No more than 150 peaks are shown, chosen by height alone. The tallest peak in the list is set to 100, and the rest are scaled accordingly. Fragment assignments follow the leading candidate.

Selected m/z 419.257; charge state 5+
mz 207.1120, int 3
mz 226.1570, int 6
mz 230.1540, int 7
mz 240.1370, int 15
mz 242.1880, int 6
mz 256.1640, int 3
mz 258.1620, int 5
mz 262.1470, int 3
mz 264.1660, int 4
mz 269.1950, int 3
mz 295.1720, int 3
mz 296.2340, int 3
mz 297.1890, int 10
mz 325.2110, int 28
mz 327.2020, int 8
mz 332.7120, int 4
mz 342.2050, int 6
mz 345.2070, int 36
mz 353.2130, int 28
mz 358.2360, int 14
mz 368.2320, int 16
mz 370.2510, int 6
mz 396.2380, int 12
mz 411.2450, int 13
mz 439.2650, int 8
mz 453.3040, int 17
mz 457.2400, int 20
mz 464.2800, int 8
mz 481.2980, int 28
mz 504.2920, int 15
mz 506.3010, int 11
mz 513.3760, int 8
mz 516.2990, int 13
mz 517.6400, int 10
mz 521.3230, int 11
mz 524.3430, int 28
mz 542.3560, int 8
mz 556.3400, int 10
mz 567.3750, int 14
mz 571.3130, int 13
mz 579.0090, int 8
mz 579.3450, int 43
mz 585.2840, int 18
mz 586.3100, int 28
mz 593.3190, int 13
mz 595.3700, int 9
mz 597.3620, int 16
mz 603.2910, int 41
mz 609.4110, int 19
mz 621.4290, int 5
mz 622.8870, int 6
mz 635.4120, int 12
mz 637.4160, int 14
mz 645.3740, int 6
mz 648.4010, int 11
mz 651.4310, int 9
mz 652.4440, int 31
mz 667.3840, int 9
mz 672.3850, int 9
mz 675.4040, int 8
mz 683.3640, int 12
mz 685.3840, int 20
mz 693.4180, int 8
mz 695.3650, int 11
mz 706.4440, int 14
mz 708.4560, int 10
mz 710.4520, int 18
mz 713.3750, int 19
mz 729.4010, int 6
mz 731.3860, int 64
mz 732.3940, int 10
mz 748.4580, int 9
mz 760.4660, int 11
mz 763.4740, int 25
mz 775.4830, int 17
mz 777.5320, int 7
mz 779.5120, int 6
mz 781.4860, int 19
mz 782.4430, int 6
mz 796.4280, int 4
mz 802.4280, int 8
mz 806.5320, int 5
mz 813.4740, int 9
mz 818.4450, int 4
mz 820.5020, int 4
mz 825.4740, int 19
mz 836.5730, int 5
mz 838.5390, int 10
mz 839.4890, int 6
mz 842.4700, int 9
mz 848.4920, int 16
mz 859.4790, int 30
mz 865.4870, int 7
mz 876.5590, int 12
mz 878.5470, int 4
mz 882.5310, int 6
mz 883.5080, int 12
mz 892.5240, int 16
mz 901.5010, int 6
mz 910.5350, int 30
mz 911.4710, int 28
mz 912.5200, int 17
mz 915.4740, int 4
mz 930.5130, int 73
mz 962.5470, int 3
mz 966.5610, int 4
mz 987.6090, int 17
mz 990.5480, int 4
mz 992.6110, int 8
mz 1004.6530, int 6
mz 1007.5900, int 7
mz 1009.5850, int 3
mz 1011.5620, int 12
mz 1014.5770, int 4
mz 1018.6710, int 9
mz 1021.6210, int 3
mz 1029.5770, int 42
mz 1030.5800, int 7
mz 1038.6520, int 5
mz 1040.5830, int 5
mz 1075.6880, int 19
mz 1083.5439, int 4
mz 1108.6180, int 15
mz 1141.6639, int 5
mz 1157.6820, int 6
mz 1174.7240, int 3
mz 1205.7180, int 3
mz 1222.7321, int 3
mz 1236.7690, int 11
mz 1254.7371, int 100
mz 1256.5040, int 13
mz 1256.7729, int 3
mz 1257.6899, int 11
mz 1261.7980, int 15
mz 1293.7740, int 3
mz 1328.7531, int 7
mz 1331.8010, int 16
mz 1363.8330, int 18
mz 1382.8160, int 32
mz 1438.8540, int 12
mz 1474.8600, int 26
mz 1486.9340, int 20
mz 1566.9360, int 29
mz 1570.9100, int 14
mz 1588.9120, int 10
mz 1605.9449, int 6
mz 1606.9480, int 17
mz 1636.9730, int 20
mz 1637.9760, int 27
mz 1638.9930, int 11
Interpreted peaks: y3 345.2070 | y5 603.2910 | y6 731.3860 | y7 859.4790 | y8 930.5130 | y9 1029.5770 | y10 1157.6820 | y10²⁺ 579.3450 | y11 1254.7371 | y12 1382.8160 | y13²⁺ 748.4580 | y14 1566.9360 | y15 1637.9760 | y16³⁺ 579.0090 | b3 358.2360 | b6 597.3620 | b7 710.4520 | b8 838.5390 | y3-H2O 327.2020 | y5-H2O 585.2840 | y6-H2O 713.3750 | y7-NH3 842.4700 | y8-H2O 912.5200 | y9-H2O 1011.5620 | y9-H2O²⁺ 506.3010 | y18-NH3²⁺ 987.6090 | b7-NH3 693.4180 | int. LK 242.1880 | int. AAL 256.1640 | int. KPA 297.1890 | int. PAAL 353.2130 | int. PKVAK 524.3430 | int. PKVAKK 652.4440 | y6+i 732.3940 | y9+i 1030.5800 | y15+i 1638.9930
Best candidate: TKKPAALKPKVAKKEEPTK
Confidence: 99%
Elemental formula: C95H170N26O26
Calculated monoisotopic mass: 2091.2780 Da
Species: Rattus norvegicus
Order not shown by the fragments: T1-K3, P17-K19

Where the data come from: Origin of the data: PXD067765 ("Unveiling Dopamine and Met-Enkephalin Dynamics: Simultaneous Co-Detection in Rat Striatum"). The sample comes from Rattus norvegicus. Conditions of this sample: material: striatal slice releasate; extract: C18 microbead capture. The peptides went into the measurement without being digested by a protease. The mass spectrometer was timsTOF Pro 2.